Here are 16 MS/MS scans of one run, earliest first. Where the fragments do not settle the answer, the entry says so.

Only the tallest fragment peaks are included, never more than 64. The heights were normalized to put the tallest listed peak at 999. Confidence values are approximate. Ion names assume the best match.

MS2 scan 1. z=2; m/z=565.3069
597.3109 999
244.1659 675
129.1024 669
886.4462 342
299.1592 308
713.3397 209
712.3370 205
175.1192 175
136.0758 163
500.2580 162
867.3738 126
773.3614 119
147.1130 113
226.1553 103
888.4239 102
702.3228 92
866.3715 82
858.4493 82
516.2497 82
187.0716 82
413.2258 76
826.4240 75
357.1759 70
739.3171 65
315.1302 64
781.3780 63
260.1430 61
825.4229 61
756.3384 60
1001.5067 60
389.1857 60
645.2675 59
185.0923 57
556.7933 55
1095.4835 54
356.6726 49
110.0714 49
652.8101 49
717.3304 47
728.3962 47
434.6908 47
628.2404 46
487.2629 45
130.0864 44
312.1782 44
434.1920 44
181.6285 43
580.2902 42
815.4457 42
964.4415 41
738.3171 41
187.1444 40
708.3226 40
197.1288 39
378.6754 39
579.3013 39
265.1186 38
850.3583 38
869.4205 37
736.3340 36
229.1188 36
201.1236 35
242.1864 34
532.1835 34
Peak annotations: y1 +K (147.1130) | y2 +P (244.1659) | y7 (728.3962) | y8 +C(+57.02) (888.4239) | y9 +L (1001.5067) | b2 +KL (242.1864) | b6 (702.3228) | b7 +A (773.3614) | b8 +I (886.4462) | y1-H2O (129.1024) | y1-NH3 (130.0864) | y2-H2O (226.1553) | b7-NH3 (756.3384) | b7-NH3²⁺ (378.6754) | b8-NH3 (869.4205) | a8 (858.4493) | p-NH3²⁺ (556.7933)
Best candidate: KLC(+57.02)ANDAIPK (99%)
Intensity explained: 38%
Probable co-eluting peptide: MKEYGEQIDPSTHR (3+), giving y1 (175.1192) | b2 (260.1430) | y2 (312.1782) | b3 (389.1857) | y3 (413.2258) | y4 (500.2580) | y5 (597.3109) | y6 (712.3370) | b6 (738.3171) | y7 (825.4229) | b7 (866.3715)

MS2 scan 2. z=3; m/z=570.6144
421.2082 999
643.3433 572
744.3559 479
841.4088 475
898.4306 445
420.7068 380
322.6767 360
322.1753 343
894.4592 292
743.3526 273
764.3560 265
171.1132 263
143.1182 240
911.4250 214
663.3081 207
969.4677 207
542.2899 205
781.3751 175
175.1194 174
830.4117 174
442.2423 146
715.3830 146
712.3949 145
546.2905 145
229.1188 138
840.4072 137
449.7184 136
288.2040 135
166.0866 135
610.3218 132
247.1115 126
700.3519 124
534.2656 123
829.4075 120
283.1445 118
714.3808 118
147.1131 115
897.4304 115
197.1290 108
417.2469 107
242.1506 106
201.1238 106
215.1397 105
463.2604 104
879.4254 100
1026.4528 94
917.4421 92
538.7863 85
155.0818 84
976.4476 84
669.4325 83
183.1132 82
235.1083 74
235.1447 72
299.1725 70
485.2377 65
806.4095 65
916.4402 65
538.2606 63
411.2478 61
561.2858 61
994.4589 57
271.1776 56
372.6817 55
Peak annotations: y1 +R (175.1194) | y3 +VH (411.2478) | y4 +M (542.2899) | y6 +GI (712.3949) | y12²⁺ (700.3519) | a2 (283.1445)
Best candidate: FYKENMGQGIMVHR (90%)
Intensity explained: 7%
Probable co-eluting peptide: ELKEQYSDAPEEIR (3+), giving y2 (288.2040) | y3 (417.2469) | y4 (546.2905) | y5 (643.3433) | y6 (714.3808) | y7 (829.4075) | y8 (916.4402)

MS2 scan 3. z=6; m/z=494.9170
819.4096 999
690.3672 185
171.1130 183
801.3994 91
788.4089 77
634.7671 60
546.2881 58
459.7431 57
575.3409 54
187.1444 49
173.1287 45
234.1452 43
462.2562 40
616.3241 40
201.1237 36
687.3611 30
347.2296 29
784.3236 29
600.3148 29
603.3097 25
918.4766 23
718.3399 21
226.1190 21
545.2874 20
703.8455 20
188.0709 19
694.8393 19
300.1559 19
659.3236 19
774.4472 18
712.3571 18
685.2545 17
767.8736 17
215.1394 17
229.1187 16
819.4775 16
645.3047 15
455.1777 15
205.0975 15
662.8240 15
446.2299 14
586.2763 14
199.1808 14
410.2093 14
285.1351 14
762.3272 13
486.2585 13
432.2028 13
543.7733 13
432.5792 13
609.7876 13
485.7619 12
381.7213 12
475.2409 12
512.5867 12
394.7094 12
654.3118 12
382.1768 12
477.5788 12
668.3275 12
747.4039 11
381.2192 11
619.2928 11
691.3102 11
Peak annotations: y9²⁺ (546.2881) | y10²⁺ +N (603.3097) | y12³⁺ +PQ (477.5788) | b13²⁺ (668.3275) | b14²⁺ +A (703.8455) | b15²⁺ +Q (767.8736) | b13-H2O²⁺ (659.3236) | b14-H2O²⁺ (694.8393)
Best candidate: VPGNFHVSTHSATAQPQNPDMTHIIHK (60%)
Probable co-eluting peptide: AVEDLDLSK (2+), giving b2 (171.1130) | y2 (234.1452) | b3 (300.1559) | y3 (347.2296) | y4 (462.2562) | y5 (575.3409) | y6 (690.3672) | y7 (819.4096) | y8 (918.4766)

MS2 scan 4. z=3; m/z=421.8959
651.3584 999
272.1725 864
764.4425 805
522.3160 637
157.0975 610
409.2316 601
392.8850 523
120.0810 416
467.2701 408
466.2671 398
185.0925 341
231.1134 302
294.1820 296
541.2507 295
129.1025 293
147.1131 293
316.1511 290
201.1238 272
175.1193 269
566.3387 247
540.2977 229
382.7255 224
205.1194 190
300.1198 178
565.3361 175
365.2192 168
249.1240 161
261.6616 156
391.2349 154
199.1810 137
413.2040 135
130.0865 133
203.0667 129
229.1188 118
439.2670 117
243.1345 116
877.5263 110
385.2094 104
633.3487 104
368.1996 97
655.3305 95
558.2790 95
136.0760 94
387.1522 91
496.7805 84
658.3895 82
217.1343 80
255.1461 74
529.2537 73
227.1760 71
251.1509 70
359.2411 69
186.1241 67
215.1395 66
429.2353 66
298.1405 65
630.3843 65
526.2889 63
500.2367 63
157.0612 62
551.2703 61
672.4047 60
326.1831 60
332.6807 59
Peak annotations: y1 +R (175.1193) | y2 +P (272.1725) | y3 +H (409.2316) | y3²⁺ (205.1194) | y4 +I (522.3160) | y4²⁺ (261.6616) | y5 +E (651.3584) | y5²⁺ (326.1831) | y6 +L (764.4425) | y6²⁺ (382.7255) | y7 +I (877.5263) | y7²⁺ (439.2670) | y8²⁺ +D (496.7805) | y9²⁺ +S (540.2977) | y10³⁺ +P (392.8850) | b2 +SP (185.0925) | b4 +SD (387.1522) | b5 +I (500.2367) | y2-NH3 (255.1461) | y5-H2O (633.3487) | a2 (157.0975) | int. IL-CO (199.1810) | int. DI-CO (201.1238) | int. SD (203.0667) | int. LE-CO (215.1395) | int. IL (227.1760) | int. DI (229.1188) | int. LE (243.1345) | int. IH (251.1509) | int. SDI-H2O (298.1405) | int. PSD (300.1198) | int. SDI (316.1511) | int. PSDI (413.2040) | int. SDIL (429.2353) | int. PSDIL (526.2889) | int. PSDILE (655.3305)
Best candidate: SPSDILEIHPR (99%)
Intensity explained: 65%

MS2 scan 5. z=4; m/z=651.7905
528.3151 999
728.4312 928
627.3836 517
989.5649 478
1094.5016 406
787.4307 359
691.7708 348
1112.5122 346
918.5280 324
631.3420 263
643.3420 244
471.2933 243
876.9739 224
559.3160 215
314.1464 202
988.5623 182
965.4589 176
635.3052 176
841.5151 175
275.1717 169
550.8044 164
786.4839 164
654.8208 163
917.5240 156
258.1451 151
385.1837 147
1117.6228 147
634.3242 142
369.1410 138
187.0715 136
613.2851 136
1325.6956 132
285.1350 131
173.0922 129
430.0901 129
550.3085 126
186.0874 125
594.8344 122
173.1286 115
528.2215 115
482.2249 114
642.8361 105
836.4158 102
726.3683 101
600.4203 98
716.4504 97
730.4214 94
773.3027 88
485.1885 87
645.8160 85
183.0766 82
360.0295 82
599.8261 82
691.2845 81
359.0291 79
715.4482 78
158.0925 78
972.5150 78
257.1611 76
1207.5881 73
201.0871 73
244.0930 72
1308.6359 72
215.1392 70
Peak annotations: y2 +QK (275.1717) | y5 +DQL (631.3420) | y7 +GV (787.4307) | y9 +GQ (972.5150) | b2 +HF (285.1350) | b5 +GAD (528.2215) | b6 +Y (691.2845) | b12²⁺ (691.7708) | b13²⁺ +Y (773.3027) | y2-H2O (257.1611) | y2-NH3 (258.1451)
Best candidate: HFGADYKDMDSDYSGQGVDQLQK (90%)
Intensity explained: 16%
Probable co-eluting peptide: NAQAMADALLKR (2+), giving b2 (186.0874) | b3 (314.1464) | b4 (385.1837) | y5 (600.4203) | y6 (715.4482) | y7 (786.4839) | y8 (917.5240) | y9 (988.5623)

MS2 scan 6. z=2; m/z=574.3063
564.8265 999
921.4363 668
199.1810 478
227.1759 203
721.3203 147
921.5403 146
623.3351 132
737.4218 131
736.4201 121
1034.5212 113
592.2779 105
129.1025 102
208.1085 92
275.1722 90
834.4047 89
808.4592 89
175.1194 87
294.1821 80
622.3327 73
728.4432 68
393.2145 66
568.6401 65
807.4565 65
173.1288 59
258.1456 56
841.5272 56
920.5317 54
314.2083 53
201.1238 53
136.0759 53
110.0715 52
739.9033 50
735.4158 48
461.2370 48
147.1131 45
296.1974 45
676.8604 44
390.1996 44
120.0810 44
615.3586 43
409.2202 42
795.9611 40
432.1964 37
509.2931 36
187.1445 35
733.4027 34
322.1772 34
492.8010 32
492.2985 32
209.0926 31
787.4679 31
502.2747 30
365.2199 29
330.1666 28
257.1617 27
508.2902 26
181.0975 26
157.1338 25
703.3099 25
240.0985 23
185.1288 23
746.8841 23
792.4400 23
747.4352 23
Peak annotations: y1 +K (147.1131) | y2 +Q (275.1722) | y3 +D (390.1996) | y4 +A (461.2370) | y5 +M (592.2779) | y6 +E (721.3203) | y7 +L (834.4047) | y8 +S (921.4363) | y9 +L (1034.5212) | b2 +IL (227.1759) | b3 +S (314.2083) | y1-H2O (129.1025) | y2-H2O (257.1617) | y2-NH3 (258.1456) | y6-H2O (703.3099) | b3-H2O (296.1974) | a2 (199.1810) | int. SLE (330.1666)
Best candidate: ILSLEMADQK (99%)
Intensity explained: 41%
Probable co-eluting peptide: QPLALNVAYR (2+), giving y1 (175.1194) | y3 (409.2202) | y4 (508.2902) | y5 (622.3327) | y6 (735.4158)

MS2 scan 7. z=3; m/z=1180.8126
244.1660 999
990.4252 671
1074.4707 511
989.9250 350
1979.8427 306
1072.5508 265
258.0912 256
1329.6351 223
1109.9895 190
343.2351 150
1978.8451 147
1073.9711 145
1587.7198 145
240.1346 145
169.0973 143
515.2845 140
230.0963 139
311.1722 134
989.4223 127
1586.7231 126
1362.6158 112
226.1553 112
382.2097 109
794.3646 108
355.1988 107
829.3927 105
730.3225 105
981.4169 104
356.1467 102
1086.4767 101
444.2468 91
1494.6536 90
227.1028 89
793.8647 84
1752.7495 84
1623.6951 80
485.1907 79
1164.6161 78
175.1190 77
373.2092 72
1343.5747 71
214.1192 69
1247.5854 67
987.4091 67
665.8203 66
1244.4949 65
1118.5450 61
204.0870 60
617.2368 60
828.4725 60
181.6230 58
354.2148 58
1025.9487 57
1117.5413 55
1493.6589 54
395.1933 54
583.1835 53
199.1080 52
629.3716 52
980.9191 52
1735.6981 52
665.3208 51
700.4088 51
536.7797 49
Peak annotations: y2 +PK (244.1660) | y3 +V (343.2351) | y11 (1072.5508) | y11²⁺ (536.7797) | y13 +PC(+57.02) (1329.6351) | y13²⁺ (665.3208) | y15 +PC(+57.02) (1586.7231) | y15²⁺ (793.8647) | b5 (583.1835) | y2-H2O (226.1553) | int. TLGT (373.2092) | y13²⁺ 13C (665.8203) | y15²⁺ 13C (794.3646) | y15 13C (1587.7198)
Best candidate: C(+57.02)SDGYYGDSTLGTSSDC(+57.02)QPC(+57.02)PC(+57.02)PGGSSC(+57.02)AIVPK (60%)

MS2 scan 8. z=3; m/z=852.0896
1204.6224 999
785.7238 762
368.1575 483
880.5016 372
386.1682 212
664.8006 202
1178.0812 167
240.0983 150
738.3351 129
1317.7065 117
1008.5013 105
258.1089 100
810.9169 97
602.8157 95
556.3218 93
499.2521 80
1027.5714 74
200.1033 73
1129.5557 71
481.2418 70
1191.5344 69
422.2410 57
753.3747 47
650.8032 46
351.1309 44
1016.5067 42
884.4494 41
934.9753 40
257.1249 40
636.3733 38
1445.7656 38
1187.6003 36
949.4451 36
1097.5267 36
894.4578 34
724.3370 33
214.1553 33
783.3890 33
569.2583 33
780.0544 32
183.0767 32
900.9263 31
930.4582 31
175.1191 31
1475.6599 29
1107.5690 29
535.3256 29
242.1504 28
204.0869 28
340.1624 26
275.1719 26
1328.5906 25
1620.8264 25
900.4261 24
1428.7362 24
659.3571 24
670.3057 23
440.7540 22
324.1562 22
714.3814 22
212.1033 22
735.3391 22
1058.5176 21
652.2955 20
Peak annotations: y1 +R (175.1191) | y6 (556.3218) | y9 +PQV (880.5016) | y9²⁺ (440.7540) | y10 +F (1027.5714) | y17 (1620.8264) | y17²⁺ (810.9169) | y18²⁺ +F (884.4494) | y19²⁺ +T (934.9753) | y20²⁺ +Y (1016.5067) | y22²⁺ +PE (1129.5557) | y22³⁺ (753.3747) | y23²⁺ +P (1178.0812) | y23³⁺ (785.7238) | b2 +AQ (200.1033) | b2-NH3 (183.0767) | int. PGG (212.1033) | int. PPE (324.1562) | int. PPEYTF (735.3391)
Best candidate: AQPPEYTFPSGSGAHFPQVPGGAVR (90%)
Intensity explained: 35%
Probable co-eluting peptide: EQQLPVNEETLFQK (2+), giving b2 (258.1089) | y2 (275.1719) | b3 (386.1682) | y3 (422.2410) | b4 (499.2521) | y4 (535.3256) | y5 (636.3733) | y7 (894.4578) | y8 (1008.5013) | y9 (1107.5690) | y10 (1204.6224) | y11 (1317.7065) | y12 (1445.7656)

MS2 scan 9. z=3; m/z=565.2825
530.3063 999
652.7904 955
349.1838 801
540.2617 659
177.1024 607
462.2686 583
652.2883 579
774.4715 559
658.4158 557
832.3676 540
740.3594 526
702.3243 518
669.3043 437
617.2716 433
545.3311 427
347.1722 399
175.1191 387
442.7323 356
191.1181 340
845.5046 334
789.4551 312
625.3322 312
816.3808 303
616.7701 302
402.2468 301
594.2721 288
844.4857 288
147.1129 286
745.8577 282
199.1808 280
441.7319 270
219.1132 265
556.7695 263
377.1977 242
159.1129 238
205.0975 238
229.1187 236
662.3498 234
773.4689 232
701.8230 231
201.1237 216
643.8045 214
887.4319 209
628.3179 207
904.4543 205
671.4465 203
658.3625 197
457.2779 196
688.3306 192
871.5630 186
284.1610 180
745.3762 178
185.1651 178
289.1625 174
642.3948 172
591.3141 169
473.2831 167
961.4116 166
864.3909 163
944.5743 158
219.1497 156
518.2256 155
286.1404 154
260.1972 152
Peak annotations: y1 +R (175.1191) | y2 +N (289.1625) | y3 +I (402.2468) | y4 +A (473.2831) | y5 +G (530.3063) | y6 +Q (658.3625) | y8 +ND (887.4319) | b2 +AF (219.1132) | b3 +Q (347.1722) | a2 (191.1181)
Best candidate: AFQIEFANDQGAINR (99%)
Intensity explained: 17%
Probable co-eluting peptide: FAQPGSFEYEYAMR (3+), giving y3 (377.1977) | y4 (540.2617) | y5 (669.3043) | y6 (832.3676) | b8 (864.3909) | y7 (961.4116)

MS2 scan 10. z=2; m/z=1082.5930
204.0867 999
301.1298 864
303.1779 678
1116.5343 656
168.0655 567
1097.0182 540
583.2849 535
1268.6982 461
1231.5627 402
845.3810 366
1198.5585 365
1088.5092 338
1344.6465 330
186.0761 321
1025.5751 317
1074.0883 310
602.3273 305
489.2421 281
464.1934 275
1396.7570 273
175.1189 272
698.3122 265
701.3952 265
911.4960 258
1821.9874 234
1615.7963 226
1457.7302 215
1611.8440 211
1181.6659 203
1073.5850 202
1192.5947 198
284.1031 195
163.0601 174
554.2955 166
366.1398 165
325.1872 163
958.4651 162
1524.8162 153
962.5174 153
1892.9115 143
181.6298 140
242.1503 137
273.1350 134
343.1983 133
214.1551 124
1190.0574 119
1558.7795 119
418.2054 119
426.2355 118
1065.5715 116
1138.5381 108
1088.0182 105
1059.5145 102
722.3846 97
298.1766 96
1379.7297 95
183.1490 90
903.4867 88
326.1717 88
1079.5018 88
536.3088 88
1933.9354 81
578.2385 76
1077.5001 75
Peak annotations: y1 +R (175.1189) | y2 +Q (303.1779) | y3 +D (418.2054) | y4 +A (489.2421) | y5 +I (602.3273) | y6 +V (701.3952) | y9 +PNI (1025.5751) | y11 +VG (1181.6659) | y12 +S (1268.6982) | y13 +Q (1396.7570) | y14 +Q (1524.8162) | y15 +S (1611.8440) | y17 +PL (1821.9874) | y17²⁺ (911.4960) | b2 +QI (242.1503) | b3 +T (343.1983) | y13-NH3 (1379.7297) | b3-H2O (325.1872) | b3-NH3 (326.1717) | b5-NH3 (536.3088) | a2 (214.1551) | p-H2O²⁺ (1073.5850) | p-NH3²⁺ (1074.0883) | int. PLS (298.1766) | int. PLSQ (426.2355) | int. PLSQQ (554.2955)
Best candidate: QITPLSQQSVGPNIVIADQR (99%)
Intensity explained: 37%

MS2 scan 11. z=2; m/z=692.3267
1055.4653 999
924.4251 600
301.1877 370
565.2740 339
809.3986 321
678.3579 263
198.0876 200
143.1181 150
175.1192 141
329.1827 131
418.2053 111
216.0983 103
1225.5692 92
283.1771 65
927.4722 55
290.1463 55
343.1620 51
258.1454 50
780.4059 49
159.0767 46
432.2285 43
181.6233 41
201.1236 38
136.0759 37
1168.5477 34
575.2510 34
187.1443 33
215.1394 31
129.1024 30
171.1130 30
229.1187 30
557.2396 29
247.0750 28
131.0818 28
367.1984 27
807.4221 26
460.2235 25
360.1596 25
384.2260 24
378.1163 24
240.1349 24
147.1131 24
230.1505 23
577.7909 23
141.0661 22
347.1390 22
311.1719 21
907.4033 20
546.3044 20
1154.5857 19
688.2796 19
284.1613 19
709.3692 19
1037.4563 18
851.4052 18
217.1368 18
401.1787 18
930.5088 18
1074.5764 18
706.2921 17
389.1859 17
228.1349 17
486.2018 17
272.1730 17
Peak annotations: y1 +R (175.1192) | y2 +D (290.1463) | y3 +Q (418.2053) | y4 +F (565.2740) | y5 +L (678.3579) | y6 +M (809.3986) | y7 +D (924.4251) | y8 +M (1055.4653) | y9 +I (1168.5477) | y10 +G (1225.5692) | b2 +AS (159.0767) | b3 +G (216.0983) | b4 +I (329.1827) | b5 +M (460.2235) | b6 +D (575.2510) | b7 +M (706.2921) | y3-NH3 (401.1787) | y7-NH3 (907.4033) | y8-H2O (1037.4563) | b2-H2O (141.0661) | b3-H2O (198.0876) | b4-H2O (311.1719) | b6-H2O (557.2396) | b7-H2O (688.2796) | a2 (131.0818) | a4 (301.1877) | a5 (432.2285) | int. GI-CO (143.1181) | int. GI (171.1130) | int. SGI-H2O (240.1349) | int. MD (247.0750) | int. SGI (258.1454) | int. IMD (360.1596) | int. MDM (378.1163) | int. SGIM (389.1859)
Best candidate: ASGIMDMLFQDR (99%)
Intensity explained: 84%

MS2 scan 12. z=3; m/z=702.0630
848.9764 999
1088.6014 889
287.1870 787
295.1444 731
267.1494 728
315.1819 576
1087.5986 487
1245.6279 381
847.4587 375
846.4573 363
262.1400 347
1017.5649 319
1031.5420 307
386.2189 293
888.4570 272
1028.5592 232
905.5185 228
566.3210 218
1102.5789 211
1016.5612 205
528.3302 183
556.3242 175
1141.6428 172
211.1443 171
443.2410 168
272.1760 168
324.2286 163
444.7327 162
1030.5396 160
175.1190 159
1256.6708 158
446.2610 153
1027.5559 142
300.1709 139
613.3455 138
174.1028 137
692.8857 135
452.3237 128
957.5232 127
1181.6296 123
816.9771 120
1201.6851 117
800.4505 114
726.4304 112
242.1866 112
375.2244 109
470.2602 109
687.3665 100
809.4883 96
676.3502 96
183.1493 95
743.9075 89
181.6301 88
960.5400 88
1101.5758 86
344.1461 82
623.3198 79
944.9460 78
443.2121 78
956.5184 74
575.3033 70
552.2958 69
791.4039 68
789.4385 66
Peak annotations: y7 (791.4039) | y8 +P (888.4570) | y8²⁺ (444.7327) | y11 +PM(+15.99)L (1245.6279) | y11²⁺ (623.3198) | y12²⁺ +K (687.3665) | y13²⁺ +L (743.9075) | y14²⁺ +L (800.4505) | y15²⁺ +P (848.9764) | y15³⁺ (566.3210) | y16²⁺ +L (905.5185) | b2 +FF (295.1444) | y11-CH4SO (1181.6296) | y15-CH4SO²⁺ (816.9771) | a2 (267.1494) | int. LPL (324.2286) | int. PLLK (452.3237)
Best candidate: FFLPLLKPM(+15.99)LPPNTFQGK (90%)
Intensity explained: 33%
Probable co-eluting peptide: LQASIEASRALDK (2+), giving y2 (262.1400) | y3 (375.2244) | y4 (446.2610) | b9 (956.5184) | b10 (1027.5559)

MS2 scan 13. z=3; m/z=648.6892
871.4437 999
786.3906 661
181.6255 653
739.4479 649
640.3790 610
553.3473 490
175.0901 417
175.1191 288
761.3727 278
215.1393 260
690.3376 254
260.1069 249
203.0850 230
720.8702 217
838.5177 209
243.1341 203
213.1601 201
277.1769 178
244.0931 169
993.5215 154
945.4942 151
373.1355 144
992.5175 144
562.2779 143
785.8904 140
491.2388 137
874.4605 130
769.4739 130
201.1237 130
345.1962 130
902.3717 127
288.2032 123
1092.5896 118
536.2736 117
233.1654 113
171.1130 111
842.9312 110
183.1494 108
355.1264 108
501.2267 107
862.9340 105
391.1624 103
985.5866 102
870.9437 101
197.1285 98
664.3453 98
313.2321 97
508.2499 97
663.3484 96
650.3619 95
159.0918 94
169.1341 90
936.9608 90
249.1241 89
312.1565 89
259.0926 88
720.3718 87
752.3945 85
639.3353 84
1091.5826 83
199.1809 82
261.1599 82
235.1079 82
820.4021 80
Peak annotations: y1 +R (175.1191) | y2 +L (288.2032) | y5 +PPA (553.3473) | y5²⁺ (277.1769) | y6 +S (640.3790) | y7 +V (739.4479) | y8 +V (838.5177) | y9 +F (985.5866) | b2 +EL (243.1341) | b6-H2O (639.3353) | a2 (215.1393)
Best candidate: ELVSDLSSQFVVSPPALR (90%)
Intensity explained: 26%
Probable co-eluting peptide: NEEDATELVALAQAMNAR (3+), giving b2 (244.0931) | b3 (373.1355) | y4 (491.2388) | y5 (562.2779) | y6 (690.3376) | y7 (761.3727) | y8 (874.4605) | b8 (902.3717) | y9 (945.4942)

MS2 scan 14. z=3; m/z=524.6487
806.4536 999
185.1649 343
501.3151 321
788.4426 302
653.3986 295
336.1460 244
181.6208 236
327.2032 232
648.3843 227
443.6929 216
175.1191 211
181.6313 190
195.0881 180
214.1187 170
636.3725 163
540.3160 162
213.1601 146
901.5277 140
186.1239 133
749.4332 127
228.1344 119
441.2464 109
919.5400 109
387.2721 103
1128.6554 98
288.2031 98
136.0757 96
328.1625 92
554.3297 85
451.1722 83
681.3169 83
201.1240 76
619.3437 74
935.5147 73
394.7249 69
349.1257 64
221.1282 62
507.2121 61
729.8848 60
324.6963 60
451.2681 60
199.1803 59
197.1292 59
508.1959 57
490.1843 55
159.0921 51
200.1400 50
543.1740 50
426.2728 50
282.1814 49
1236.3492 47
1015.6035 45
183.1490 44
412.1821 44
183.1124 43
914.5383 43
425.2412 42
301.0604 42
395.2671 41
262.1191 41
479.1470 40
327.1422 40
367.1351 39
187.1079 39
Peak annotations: y1 +R (175.1191) | y2 +I (288.2031) | y3 +V (387.2721) | y4 +N (501.3151) | y5 +F (648.3843) | y5²⁺ (324.6963) | y6 +T (749.4332) | y7 +G (806.4536) | y8 +L (919.5400) | b2 +VL (213.1601) | b3 +N (327.2032) | b4 +V (426.2728) | b5 +N (540.3160) | b6 +L (653.3986) | y7-H2O (788.4426) | y7-H2O²⁺ (394.7249) | y8-H2O (901.5277) | y8-H2O²⁺ (451.2681) | y9-NH3 (1015.6035) | y10-H2O (1128.6554) | b6-NH3 (636.3725) | a2 (185.1649) | int. NV-CO (186.1239) | int. LN-CO (200.1400) | int. NV (214.1187) | int. LN (228.1344) | int. FN (262.1191) | int. NVN (328.1625) | int. LNVN (441.2464)
Best candidate: VLNVNLLGTFNVIR (99%)
Intensity explained: 65%

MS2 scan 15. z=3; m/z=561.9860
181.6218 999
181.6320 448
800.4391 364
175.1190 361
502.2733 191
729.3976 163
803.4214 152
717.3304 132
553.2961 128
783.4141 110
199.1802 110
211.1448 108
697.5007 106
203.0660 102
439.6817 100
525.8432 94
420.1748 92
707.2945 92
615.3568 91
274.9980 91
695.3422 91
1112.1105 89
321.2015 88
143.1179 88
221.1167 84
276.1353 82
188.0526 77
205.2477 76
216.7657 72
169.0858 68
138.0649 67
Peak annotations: y1 +R (175.1190) | y4 +QQA (502.2733) | y5 +L (615.3568) | y6 +N (729.3976) | y7 +A (800.4391) | b2 +DS (203.0660) | y7-NH3 (783.4141)
Best candidate: DSIITQLIANLQQAR (90%)
Intensity explained: 28%

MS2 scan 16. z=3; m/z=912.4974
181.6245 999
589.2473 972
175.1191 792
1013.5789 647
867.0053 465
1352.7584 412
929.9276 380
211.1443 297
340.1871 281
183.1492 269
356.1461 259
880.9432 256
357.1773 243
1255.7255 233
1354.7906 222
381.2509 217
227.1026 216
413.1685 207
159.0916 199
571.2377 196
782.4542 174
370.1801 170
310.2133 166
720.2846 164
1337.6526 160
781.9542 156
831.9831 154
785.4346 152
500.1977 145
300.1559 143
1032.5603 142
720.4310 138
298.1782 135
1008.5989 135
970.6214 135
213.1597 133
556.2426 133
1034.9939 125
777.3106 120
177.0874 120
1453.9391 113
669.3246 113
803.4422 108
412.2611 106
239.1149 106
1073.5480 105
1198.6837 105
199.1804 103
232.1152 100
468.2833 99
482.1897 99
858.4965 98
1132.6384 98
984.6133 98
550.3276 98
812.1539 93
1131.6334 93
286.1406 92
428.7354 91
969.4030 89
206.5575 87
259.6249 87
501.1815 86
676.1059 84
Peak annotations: y2 +SA (177.0874) | y6 (589.2473) | y7 +M (720.2846) | y8 +G (777.3106) | b2 +TH (239.1149) | b8 (803.4422) | b10 +PI (1013.5789) | b13 +PLE (1352.7584) | b15²⁺ +PL (781.9542) | b17²⁺ +VA (867.0053) | b20²⁺ +LLG (1008.5989) | y6-H2O (571.2377) | b8-H2O (785.4346) | int. VPL (310.2133) | int. PLE (340.1871) | int. PEE (356.1461) | int. PLVA (381.2509) | int. PEEG (413.1685) | int. PEEGS (500.1977) | int. PIPLE (550.3276) | b15²⁺ 13C (782.4542)
Best candidate: THPVPLGTPIPLEPLVALLGMPEEGSA (90%)
Intensity explained: 41%

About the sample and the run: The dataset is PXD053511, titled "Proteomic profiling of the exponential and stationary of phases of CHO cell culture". The biological source of the sample is Cricetulus griseus. Sample conditions: strain: CHO-K1GS (non-antibody producing); material: cell pellet; medium: CD FortiCHO with 4 mM L-glutamine; treatment: cycloheximide before harvest; dose: 100 µg/ml for 5 min; time: 96 h (exponential phase). Enzymatic digestion was performed using trypsin. Which instrument and fragmentation? Orbitrap Eclipse and HCD.